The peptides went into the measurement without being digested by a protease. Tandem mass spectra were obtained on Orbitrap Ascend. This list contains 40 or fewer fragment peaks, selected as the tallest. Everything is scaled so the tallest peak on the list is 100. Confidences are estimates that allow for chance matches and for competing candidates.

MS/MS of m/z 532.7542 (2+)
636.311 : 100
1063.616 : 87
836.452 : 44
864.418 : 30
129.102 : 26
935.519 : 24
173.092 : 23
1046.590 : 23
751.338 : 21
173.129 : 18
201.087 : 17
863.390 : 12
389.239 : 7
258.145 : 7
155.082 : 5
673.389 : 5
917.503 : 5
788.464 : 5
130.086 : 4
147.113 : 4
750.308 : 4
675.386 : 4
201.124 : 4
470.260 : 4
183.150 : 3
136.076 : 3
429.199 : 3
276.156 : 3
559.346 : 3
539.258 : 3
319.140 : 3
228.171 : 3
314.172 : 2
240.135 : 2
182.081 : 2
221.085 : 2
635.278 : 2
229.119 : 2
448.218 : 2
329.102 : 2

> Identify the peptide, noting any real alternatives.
{"AELDPSRNY": "confident, 99%"}

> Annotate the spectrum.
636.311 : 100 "y5"
1063.616 : 87 "none"
836.452 : 44 "none"
864.418 : 30 "y7"
129.102 : 26 "none"
935.519 : 24 "none"
173.092 : 23 "a2"
1046.590 : 23 "none"
751.338 : 21 "y6"
173.129 : 18 "none"
201.087 : 17 "b2"
863.390 : 12 "none"
389.239 : 7 "none"
258.145 : 7 "none"
155.082 : 5 "none"
673.389 : 5 "none"
917.503 : 5 "none"
788.464 : 5 "none"
130.086 : 4 "none"
147.113 : 4 "none"
750.308 : 4 "none"
675.386 : 4 "none"
201.124 : 4 "none"
470.260 : 4 "none"
183.150 : 3 "none"
136.076 : 3 "Y immonium"
429.199 : 3 "b4"
276.156 : 3 "none"
559.346 : 3 "none"
539.258 : 3 "y4"
319.140 : 3 "none"
228.171 : 3 "none"
314.172 : 2 "b3"
240.135 : 2 "none"
182.081 : 2 "y1"
221.085 : 2 "none"
635.278 : 2 "none"
229.119 : 2 "none"
448.218 : 2 "none"
329.102 : 2 "none"
Likely also present: KVYNGILEK (2+), giving y1 147.113, b2 228.171, y2 276.156, y3 389.239, y5 559.346, y6 673.389, b6 675.386, b7 788.464, y7 836.452, y8 935.519